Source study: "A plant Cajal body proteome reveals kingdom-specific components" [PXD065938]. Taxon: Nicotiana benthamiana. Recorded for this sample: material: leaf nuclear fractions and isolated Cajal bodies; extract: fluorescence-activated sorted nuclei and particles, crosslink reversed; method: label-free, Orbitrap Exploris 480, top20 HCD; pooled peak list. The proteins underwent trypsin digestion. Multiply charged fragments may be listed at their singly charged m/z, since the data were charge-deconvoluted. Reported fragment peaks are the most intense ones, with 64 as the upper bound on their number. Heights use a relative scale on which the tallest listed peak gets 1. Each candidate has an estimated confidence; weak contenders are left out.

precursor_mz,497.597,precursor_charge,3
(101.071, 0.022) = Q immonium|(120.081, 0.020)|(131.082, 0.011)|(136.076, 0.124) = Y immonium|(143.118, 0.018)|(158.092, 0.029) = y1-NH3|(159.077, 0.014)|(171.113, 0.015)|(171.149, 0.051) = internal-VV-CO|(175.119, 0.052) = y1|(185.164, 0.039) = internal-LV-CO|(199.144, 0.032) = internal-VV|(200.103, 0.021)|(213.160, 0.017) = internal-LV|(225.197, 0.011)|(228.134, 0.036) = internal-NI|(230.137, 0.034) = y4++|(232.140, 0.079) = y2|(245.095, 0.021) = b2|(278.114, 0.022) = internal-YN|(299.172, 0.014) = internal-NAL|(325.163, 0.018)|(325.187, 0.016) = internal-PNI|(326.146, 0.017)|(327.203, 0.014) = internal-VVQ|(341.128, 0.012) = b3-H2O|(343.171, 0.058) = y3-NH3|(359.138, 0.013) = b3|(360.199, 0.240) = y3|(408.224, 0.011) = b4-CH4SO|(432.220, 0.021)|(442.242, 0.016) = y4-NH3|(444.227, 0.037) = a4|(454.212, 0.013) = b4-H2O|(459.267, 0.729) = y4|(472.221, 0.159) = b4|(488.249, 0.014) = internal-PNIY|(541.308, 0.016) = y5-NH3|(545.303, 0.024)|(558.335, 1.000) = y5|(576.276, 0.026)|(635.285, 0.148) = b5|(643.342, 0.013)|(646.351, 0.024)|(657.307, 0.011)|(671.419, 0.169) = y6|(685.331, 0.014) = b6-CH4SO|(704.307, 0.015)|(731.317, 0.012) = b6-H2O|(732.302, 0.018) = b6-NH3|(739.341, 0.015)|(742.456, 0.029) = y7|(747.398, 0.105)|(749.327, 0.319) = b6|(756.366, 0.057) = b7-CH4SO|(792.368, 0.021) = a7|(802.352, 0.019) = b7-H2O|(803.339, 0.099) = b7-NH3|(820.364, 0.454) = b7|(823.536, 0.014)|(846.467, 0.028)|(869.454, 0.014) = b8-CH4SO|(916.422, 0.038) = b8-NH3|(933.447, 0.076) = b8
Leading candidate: M(+15.99)PNIYNALVVQGR
Match confidence: high, 99%
Share of listed intensity explained: 91%; Residues the ladder does not order: M1-P2